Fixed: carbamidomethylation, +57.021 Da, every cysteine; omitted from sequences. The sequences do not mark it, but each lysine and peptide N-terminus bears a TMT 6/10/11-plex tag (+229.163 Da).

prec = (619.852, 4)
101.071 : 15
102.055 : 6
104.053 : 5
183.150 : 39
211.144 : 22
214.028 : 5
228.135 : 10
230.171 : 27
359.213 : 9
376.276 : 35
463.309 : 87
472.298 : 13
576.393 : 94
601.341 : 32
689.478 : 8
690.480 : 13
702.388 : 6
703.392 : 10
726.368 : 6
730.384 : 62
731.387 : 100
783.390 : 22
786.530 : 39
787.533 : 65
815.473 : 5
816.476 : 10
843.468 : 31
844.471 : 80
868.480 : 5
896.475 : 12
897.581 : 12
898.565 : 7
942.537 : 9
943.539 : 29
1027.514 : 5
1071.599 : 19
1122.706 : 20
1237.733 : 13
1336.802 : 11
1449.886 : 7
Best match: GFYEGIMLVDGFKGQK
Confidence: very likely, 90%
Next best: none found
Chemical formula: C107[13C]12H185N22[15N]3O29S
Calculated mass: 2475.3804 Da
Bonds covered: 8 of 15
Neutral mass: 2475.379 Da
Annotation: 376.28 is y1 | 1122.71 is y6 | 1237.73 is y7 | 1336.80 is y8 | 1449.89 is y9 | 726.37 is b4 | 783.39 is b5 | 896.48 is b6 | 1027.51 is b7 | 868.48 is a6 | 101.07 is imm(Q) | 102.06 is imm(E) | 104.05 is imm(M) | 230.17 is cleaved tag

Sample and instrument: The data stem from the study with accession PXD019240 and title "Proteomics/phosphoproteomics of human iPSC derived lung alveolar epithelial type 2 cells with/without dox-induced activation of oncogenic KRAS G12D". Sample species: Homo sapiens. The sample: strain: iPSC line with NKX2-1 GFP and SFTPC tdTomato reporters; material: iPSC-derived alveolar epithelial type 2 cells; genotype: doxycycline-inducible KRAS G12D in AAVS1; extract: whole proteome; tmt mix: doxycycline vs vehicle. The protease here was trypsin. Source instrument: Q Exactive HF-X. Note that fragments of known charge are reported as if singly charged.